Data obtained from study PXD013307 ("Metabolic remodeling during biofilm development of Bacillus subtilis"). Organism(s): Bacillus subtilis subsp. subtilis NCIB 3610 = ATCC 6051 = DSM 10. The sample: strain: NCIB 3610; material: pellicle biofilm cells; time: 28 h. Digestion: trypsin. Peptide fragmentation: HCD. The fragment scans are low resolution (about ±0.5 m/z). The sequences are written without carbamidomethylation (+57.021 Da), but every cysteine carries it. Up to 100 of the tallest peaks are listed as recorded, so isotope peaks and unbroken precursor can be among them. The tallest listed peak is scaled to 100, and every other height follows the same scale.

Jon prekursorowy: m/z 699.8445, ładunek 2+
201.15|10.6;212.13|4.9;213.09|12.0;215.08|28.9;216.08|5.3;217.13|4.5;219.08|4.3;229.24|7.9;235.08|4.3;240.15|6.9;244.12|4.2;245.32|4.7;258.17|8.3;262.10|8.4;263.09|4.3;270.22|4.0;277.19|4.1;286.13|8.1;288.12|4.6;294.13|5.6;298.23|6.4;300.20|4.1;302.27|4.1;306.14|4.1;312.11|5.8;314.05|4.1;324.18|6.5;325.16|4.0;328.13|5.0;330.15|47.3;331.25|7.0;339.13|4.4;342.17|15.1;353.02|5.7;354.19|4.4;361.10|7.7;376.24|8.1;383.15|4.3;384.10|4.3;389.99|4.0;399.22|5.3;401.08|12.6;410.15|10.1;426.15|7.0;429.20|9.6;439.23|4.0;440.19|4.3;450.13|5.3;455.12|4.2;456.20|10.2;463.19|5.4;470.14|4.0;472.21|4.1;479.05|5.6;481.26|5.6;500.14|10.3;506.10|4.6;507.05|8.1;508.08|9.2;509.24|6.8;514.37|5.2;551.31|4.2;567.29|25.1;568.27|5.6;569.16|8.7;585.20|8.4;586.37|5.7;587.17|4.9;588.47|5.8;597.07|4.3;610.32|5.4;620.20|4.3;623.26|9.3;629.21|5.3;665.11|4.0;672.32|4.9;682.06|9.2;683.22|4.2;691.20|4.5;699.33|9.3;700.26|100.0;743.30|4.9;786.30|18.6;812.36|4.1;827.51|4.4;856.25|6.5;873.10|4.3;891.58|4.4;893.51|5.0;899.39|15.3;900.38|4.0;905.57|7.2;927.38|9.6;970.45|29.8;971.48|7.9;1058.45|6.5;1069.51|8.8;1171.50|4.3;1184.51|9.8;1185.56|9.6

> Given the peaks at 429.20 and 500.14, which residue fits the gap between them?
That is a gap of 70.94, so it matches alanine (A) (residue mass 71.04).

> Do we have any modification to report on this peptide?
The answer is no.

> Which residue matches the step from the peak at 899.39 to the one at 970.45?
It works out to 71.06, which fits alanine (A) (residue mass 71.04).

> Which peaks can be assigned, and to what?
330.15 [b3]; 970.45 [y8]; 215.08 [b2]; 786.30 [y6]; 899.39 [y7]; 500.14 [b5]; 1184.51 [y10]; 429.20 [b4]; 623.26 [y5]; 1069.51 [y9]; 262.10 [y2]; 971.48 [y8 isotope]; 361.10 [y3]; 312.11 [b3-H2O]; 244.12 [y2-H2O]; 472.21 [a5]; 900.38 [y7 isotope]

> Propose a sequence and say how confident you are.
DVDVALYDFVDK, 0.99